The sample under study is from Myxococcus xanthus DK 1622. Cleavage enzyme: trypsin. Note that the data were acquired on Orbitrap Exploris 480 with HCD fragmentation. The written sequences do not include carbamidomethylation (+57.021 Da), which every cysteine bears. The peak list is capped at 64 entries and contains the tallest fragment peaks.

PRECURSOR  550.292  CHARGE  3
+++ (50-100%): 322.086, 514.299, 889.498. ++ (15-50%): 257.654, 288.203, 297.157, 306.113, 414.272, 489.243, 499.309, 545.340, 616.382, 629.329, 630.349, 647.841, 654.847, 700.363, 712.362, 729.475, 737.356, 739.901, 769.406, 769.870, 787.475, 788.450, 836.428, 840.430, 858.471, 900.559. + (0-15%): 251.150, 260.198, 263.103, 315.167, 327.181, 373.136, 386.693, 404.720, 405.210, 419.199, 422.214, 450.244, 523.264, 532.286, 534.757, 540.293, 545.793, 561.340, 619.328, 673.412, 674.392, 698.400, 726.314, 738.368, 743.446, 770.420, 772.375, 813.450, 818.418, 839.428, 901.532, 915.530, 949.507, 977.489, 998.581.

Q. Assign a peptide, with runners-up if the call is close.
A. GQVHTVDVLADPEIR
ID confidence: 0.99

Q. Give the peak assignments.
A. y4++ (257.654); y2 (288.203); y5++ (315.167); b4 (422.214); y4 (514.299); b5 (523.264); y5 (629.329); y6 (700.363); b7 (737.356); y7 (813.450); b8-H2O (818.418); b8 (836.428); b9 (949.507)

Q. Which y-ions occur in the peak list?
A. y2, y4, y5, y6 and y7.